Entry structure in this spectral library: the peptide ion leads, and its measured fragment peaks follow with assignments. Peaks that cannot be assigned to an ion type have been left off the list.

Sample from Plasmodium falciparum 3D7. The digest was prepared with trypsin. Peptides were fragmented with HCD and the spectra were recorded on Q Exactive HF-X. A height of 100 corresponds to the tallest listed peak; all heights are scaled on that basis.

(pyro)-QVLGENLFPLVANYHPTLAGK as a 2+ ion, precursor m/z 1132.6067
183.150	16	internal-PL-CO
187.073	11	internal-GE
211.145	16	internal-PL
275.172	8	y3
300.155	16	internal-LGE
301.115	20	internal-GEN
324.193	9	b3
381.213	9	b4
414.197	26	internal-LGEN
510.259	25	b5
527.285	5	y10-H2O^2
586.360	28	y6
624.303	26	b6
690.888	7	y13^2
723.415	12	y7
737.384	100	b7
884.451	7	b8
1000.527	6	y9
1071.560	25	y10
1170.617	10	y11
1283.704	6	y12
1362.749	5	y13-H2O
1363.753	6	y13-NH3
1380.766	88	y13
1527.840	25	y14
Confidence: 0.99

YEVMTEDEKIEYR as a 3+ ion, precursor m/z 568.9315
136.076	100	Y immonium
265.119	49	a2
293.113	34	b2
332.163	4	internal-VMT
338.186	18	y2
467.226	8	y3
580.306	12	y4
657.308	13	y10^2
706.847	7	y11^2
708.400	7	y5
837.442	7	y6
952.471	13	y7
1081.522	8	y8
1182.575	14	y9
1313.605	4	y10
Confidence: 0.99

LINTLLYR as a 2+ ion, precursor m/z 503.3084
86.097	100	L/I immonium
199.181	63	a2
227.176	14	b2
338.186	3	y2
451.269	8	y3
564.350	7	y4
665.399	10	y5
761.434	5	y6-H2O
762.421	6	y6-NH3
779.442	46	y6
892.527	4	y7
Confidence: 0.99

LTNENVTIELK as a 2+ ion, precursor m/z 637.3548
129.103	100	y1-H2O
147.113	63	y1
187.145	72	a2
215.140	45	b2
260.198	24	y2
315.167	16	internal-NVT
371.232	11	y3-H2O
389.241	13	y3
502.324	11	y4
603.376	36	y5
702.444	13	y6
816.489	25	y7
945.520	18	y8
1042.530	6	y9-NH3
1059.569	30	y9
1160.615	9	y10
Confidence: 0.99

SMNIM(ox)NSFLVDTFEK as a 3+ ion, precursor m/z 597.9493
129.103	46	y1-H2O
191.085	63	a2
258.144	21	y2-H2O
276.156	24	y2
316.151	16	internal-VDT
333.124	30	b3
375.170	19	internal-NIM(ox)
423.226	29	y3
446.208	14	b4
524.272	44	y4
639.296	78	y5
738.367	100	y6
777.292	13	b7-NH3
851.451	90	y7
998.515	21	y8
Confidence: 0.99

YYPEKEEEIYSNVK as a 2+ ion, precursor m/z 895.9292
129.103	62	y1-H2O
136.076	100	Y immonium
147.113	31	y1
227.103	30	internal-PE
299.140	76	a2
327.135	19	b2
355.199	22	internal-PEK
360.221	14	y3
484.239	15	internal-PEKE
610.321	26	y5
732.865	83	y12^2
981.495	20	y8
1110.532	46	y9
1238.628	24	y10
1464.701	47	y12
Confidence: 0.99